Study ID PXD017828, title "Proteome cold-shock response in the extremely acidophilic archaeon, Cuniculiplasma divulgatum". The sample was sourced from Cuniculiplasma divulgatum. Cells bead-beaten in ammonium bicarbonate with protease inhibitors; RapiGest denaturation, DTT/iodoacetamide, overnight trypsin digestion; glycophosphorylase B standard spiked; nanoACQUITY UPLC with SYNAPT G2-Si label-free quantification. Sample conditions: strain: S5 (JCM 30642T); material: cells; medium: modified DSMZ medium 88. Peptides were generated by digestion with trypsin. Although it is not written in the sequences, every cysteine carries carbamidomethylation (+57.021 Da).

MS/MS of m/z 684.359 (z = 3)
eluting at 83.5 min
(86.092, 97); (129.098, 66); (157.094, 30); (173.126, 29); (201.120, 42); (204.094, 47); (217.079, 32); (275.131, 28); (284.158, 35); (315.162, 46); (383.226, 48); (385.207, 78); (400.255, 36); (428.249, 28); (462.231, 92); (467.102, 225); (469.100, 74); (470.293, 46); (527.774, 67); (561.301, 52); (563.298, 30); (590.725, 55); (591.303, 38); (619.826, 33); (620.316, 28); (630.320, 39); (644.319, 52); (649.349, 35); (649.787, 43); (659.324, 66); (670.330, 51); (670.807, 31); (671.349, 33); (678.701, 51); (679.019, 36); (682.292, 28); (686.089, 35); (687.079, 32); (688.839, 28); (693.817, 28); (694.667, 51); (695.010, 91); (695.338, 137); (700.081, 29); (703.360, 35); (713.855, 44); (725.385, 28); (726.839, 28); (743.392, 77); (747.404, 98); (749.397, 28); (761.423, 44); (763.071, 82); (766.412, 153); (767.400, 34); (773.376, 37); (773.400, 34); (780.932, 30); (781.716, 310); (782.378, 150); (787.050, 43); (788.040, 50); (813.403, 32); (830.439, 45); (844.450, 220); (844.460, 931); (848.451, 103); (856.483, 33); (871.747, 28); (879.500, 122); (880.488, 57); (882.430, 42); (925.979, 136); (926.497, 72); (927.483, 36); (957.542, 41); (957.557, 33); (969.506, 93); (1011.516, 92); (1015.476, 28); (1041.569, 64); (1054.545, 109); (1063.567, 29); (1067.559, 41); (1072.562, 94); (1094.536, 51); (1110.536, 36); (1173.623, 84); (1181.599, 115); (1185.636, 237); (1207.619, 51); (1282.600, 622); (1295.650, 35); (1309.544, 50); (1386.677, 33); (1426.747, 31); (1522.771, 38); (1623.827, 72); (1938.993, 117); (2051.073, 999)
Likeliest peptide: ISNITDVLSELPSVVWEK with a sodium ion in place of a proton (+21.982 Da); the site is not settled - fairly high, 90%
Protein: FeS assembly protein SufD (CPM_0642, A0A1N5TRT7); Location: 92-109
Peak assignments: y3+ = 462.23, y4+ = 561.30, y6+ = 747.40, y7+ = 844.46, y8+ = 957.54, y13+ = 1522.77, y14+ = 1623.83, y16++ = 925.98, y17++ = 969.51, b2+ = 201.12, b3+ = 315.16, b4+ = 428.25, b6+ = 644.32, b7+ = 743.39, b8+ = 856.48, b10+ = 1094.54, b11+ = 1207.62, b7-H2O+ = 725.39, b9-NH3+ = 926.50, a2+ = 173.13, a4+ = 400.26, p+ = 2051.07, int. PSV = 284.16, int. PSVV = 383.23